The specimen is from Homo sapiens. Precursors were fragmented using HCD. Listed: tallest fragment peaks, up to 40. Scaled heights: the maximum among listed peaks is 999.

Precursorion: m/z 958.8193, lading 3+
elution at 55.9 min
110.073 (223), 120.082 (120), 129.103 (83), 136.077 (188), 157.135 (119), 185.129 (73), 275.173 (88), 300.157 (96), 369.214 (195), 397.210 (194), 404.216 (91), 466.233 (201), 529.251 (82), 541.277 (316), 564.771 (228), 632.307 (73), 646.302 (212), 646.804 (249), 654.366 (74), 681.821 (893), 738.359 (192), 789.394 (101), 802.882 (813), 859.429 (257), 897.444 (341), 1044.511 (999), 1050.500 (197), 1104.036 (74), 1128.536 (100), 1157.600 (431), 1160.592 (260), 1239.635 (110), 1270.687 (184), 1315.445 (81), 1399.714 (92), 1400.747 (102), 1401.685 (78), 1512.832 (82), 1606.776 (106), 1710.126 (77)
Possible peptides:
#1 (-17.03)-QATISAPHMHAYALELLFDQLHEGAK (near certain)
Modified residues: cyclisation to pyroglutamate on the N-terminus | Calculated mass: 2873.4170 Da | Explained intensity: 90% | From protein: Protein-L-isoaspartate(D-aspartate) O-methyltransferase (PCMT1, P22061) | Location: 56-81 | Neutral mass: 2873.436 Da
Fragment assignments: 1044.51 [y(9)] | 681.82 [b(13)²⁺] | 802.88 [b(15)²⁺] | 1157.60 [y(10)] | 897.44 [y(8)] | 541.28 [y(5)] | 1160.59 [y(20)²⁺] | 859.43 [b(16)²⁺] | 646.80 [b(12)²⁺ 13C] | 564.77 [b(11)²⁺] | 110.07 [immonium H] | 646.30 [b(12)²⁺] | 466.23 [b(5)-H2O] | 369.21 [a(4)] | 397.21 [b(4)] | 738.36 [b(14)²⁺] | 136.08 [immonium Y] | 1270.69 [y(11)] | 120.08 [immonium F] | 157.14 [internal AL-CO] | 1239.64 [y(22)²⁺] | 789.39 [b(8)] | 1128.54 [b(11)] | 1399.71 [y(12)] | 404.22 [y(4)] | 275.17 [y(3)] | 129.10 [y(1)-H2O] | 1512.83 [y(13)] | 529.25 [b(10)²⁺] | 654.37 [y(6)] | 185.13 [internal AL]